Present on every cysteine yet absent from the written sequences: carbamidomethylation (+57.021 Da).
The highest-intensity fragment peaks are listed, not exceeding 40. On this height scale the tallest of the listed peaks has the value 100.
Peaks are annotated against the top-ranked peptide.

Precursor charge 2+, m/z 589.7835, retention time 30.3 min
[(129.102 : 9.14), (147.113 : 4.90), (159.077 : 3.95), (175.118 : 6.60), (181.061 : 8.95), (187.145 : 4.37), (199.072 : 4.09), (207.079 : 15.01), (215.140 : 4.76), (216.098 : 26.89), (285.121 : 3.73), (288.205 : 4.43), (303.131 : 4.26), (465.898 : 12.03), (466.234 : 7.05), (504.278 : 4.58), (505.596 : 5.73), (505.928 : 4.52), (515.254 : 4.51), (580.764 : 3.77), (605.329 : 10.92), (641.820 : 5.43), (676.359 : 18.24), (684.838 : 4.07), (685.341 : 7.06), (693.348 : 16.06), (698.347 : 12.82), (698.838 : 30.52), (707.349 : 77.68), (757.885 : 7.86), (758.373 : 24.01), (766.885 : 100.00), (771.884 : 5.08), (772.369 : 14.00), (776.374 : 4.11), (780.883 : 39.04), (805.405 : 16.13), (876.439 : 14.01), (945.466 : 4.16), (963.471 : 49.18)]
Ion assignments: 175.118 is y1 | 199.072 is b2-NH3 | 216.098 is b2 | 285.121 is b3-H2O | 288.205 is y2 | 303.131 is b3 | 504.278 is y4 | 605.329 is y5 | 676.359 is y6 | 805.405 is y7 | 876.439 is y8 | 945.466 is y9-H2O | 963.471 is y9
Candidate: SQSAEATSELR (0.99)
Elemental formula: C46H79N15O21 | Monoisotopic mass: 1177.5575 Da | Protein: WASH complex subunit 2 (Washc2, Q91Y25) | Species: Cricetulus griseus | Observed mass: 1177.552 Da

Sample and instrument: Organism of origin: Cricetulus griseus. Conditions of this sample: strain: CHO-K1 (monoclonal antibody producing); material: cells; medium: SFM-II; treatment: temperature shift to 31 °C. Proteolytic enzyme: trypsin. The spectra come from Orbitrap Eclipse, and fragmentation was by HCD.